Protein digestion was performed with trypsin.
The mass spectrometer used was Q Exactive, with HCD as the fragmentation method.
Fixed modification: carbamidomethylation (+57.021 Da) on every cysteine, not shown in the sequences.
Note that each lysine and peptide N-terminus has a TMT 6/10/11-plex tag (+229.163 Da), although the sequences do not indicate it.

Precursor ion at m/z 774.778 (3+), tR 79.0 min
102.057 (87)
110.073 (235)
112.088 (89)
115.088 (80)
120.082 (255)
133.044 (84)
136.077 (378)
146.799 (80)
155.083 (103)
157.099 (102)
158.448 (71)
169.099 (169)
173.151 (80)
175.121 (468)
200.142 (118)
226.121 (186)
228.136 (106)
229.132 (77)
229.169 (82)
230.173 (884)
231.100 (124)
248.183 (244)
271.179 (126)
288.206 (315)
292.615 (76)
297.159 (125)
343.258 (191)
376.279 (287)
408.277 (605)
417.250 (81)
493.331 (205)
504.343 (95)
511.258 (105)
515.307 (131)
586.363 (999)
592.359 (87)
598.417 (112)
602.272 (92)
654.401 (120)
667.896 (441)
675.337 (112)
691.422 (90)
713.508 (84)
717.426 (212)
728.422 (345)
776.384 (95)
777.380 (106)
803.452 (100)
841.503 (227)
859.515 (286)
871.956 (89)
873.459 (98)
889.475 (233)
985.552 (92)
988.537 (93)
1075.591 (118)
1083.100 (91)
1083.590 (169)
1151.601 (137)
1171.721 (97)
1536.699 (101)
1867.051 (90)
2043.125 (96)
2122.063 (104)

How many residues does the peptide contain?
16 residues long.

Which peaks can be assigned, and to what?
175.12 y1, 288.21 y2, 417.25 y3, 675.34 y5, 776.38 y6, 889.48 y7, 988.54 y8, 1151.60 y9, 343.26 b1, 408.28 b3^2+, 493.33 b5^2+, 1171.72 b7, 586.36 b7^2+, 667.90 b8^2+, 717.43 b9^2+, 271.18 y2-NH3, 231.10 int(TE), 102.06 immonium E, 112.09 immonium R-NH3, 136.08 immonium Y, 230.17 tag ion

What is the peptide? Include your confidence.
LKDLGADYVLTEEELR [0.99]

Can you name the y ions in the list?
y1, y2, y3, y5, y6, y7, y8 and y9.

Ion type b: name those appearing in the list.
b1, b3, b5, b7, b8 and b9.

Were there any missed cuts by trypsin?
missed=1; after K2.

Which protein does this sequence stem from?
Enoyl-[acyl-carrier-protein] reductase, mitochondrial (Mecr, Q9DCS3, Mus musculus), residues 228 to 243.